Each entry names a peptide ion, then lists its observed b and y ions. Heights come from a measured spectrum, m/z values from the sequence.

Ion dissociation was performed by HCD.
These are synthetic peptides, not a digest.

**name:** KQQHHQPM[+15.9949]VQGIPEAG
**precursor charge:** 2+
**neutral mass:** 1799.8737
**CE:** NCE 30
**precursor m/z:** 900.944
MZ, rel_int, Ion
373.172, 1000, y4
714.862, 540, b12^2
658.320, 370, b11^2
787.396, 360, b6
1428.716, 170, b12
659.337, 120, b5
629.809, 100, b10^2
863.428, 90, b15^2
827.910, 80, b14^2
522.278, 50, b4
565.780, 50, b9^2
1014.492, 50, y10
516.246, 40, b8^2
763.388, 40, b13^2
1258.611, 40, b10
276.119, 30, y3
486.256, 30, y5
1031.484, 30, b8
1130.552, 30, b9
1315.632, 30, b11
671.336, 20, y7
385.219, 10, b3
543.277, 10, y6

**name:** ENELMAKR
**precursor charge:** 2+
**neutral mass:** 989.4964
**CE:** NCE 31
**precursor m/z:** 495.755
MZ, rel_int, Ion
505.292, 1000, y4
175.119, 628, y1
618.376, 628, y5
374.251, 514, y3
747.418, 457, y6
244.093, 171, b2
431.234, 171, y7^2
303.214, 143, y2
373.135, 143, b3
309.691, 86, y5^2
861.461, 86, y7
486.219, 29, b4

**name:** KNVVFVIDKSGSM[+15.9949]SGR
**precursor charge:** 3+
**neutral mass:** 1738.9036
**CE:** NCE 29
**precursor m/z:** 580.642
MZ, rel_int, Ion
697.293, 1000, y7
650.322, 729, y12^2
806.412, 646, y15^2
699.856, 625, y13^2
610.261, 563, y6
413.198, 521, y8^2
687.419, 437, b6
749.390, 396, y14^2
527.253, 375, y10^2
576.788, 375, y11^2
588.350, 375, b5
940.415, 354, y9
342.214, 313, b3
441.282, 313, b4
470.711, 313, y9^2
825.388, 229, y8
243.145, 208, b2
1053.499, 208, y10
800.503, 167, b7
915.530, 167, b8
175.119, 125, y1
319.172, 104, y3
349.150, 104, y7^2
565.832, 104, b10^2
553.240, 83, y5
1152.568, 83, y11
1299.636, 83, y12
466.208, 62, y4
232.140, 42, y2
277.124, 21, y5^2
1398.705, 21, y13

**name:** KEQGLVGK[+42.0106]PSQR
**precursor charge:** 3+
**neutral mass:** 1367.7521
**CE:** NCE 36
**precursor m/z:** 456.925
MZ, rel_int, Ion
487.262, 1000, y4
714.389, 170, y6
390.210, 150, y3
556.309, 140, b5
244.135, 120, y4^2
655.377, 120, b6
175.119, 100, y1
443.225, 50, b4
258.145, 40, b2
303.178, 40, y2
386.203, 30, b3
712.399, 30, b7
657.368, 20, y5
813.458, 20, y7

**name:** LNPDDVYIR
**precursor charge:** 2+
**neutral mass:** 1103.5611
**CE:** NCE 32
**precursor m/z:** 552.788
MZ, rel_int, Ion
877.441, 1000, y7
439.224, 630, y7^2
665.362, 270, y5
780.389, 270, y6
228.134, 200, b2
550.335, 170, y4
451.266, 140, y3
175.119, 70, y1
288.203, 30, y2
496.246, 20, y8^2
991.484, 20, y8